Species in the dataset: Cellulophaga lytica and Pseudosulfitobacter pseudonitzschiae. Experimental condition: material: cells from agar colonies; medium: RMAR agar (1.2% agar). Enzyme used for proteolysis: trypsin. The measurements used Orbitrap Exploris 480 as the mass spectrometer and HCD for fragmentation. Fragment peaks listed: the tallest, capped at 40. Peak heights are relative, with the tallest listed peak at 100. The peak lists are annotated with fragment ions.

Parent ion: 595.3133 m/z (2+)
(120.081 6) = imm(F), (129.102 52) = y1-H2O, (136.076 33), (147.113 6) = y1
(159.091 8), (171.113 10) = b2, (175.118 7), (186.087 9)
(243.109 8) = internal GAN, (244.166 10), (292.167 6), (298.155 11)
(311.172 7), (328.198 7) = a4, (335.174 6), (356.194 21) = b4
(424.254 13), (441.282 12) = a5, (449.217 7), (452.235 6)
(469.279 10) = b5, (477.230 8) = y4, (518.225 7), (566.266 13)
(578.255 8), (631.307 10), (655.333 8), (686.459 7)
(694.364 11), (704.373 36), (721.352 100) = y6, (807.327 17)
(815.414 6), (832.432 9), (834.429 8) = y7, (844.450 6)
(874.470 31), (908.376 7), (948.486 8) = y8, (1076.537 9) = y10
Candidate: LGANIPFSNEK - confident, 99%
PTMs: none
Chemical formula: C53H84N14O17
Theoretical neutral mass: 1188.6139 Da
Precursor mass error: -1.5 ppm
Bonds covered: 7 of 10
Source protein: Putative membrane protein (Celly_1906, F0RCN2)
Protein's organism: Cellulophaga lytica
Observed mass: 1188.612 Da
Order not shown by the fragments: P6-F7, S8-E10
Probably co-isolated: RYEENDTYGEYKQPGDLFR, charge 4, m/z 595.78; its peaks: y1 175.118, b3 449.217, b4 578.255, y6 704.373, b6 807.327, y7 832.432, b7 908.376